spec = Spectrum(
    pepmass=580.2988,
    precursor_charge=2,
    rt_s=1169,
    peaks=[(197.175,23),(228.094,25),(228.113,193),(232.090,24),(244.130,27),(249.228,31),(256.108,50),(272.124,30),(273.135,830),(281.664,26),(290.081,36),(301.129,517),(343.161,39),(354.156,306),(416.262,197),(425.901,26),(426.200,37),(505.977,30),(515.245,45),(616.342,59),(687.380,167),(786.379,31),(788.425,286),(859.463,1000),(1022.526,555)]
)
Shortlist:
1. HYATAAEAAVR (confidence 99%)
Elemental formula: C50H78N16O16
Theoretical neutral mass: 1158.5782 Da
Share of listed intensity explained: 87%
Bond coverage: 6 of 10
From protein: Tetratricopeptide repeat protein 29 (LMXM_25_1920, E9AXS4)
Protein positions: 312-322
Organism: Leishmania mexicana
Peaks accounted for: [(859.463, "y9"), (273.135, "a2"), (1022.526, "y10"), (301.129, "b2"), (354.156, "b3-H2O"), (788.425, "y8"), (416.262, "y4"), (687.380, "y7"), (616.342, "y6"), (343.161, "internal-AAEA"), (272.124, "internal-AAE"), (244.130, "internal-ATA")]

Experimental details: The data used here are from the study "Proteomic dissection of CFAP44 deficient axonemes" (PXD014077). organism=Leishmania mexicana MHOM/GT/2001/U1103. Promastigotes extracted with 1% octylglucoside, then 1M NaCl; flagellar skeletons purified by sucrose gradient centrifugation; FASP tryptic digestion; LC-MS/MS on Q Exactive; label-free quantitation (SINQ). Experimental condition: strain: MHOM/GT/2001/U1103 Cas9 T7; material: flagellar skeletons (axonemes) of promastigotes; genotype: parental (Cas9 T7); extract: detergent- and salt-insoluble flagellar skeleton fraction. The sample was digested using trypsin. For these measurements the instrument was Q Exactive and fragmentation was done by HCD.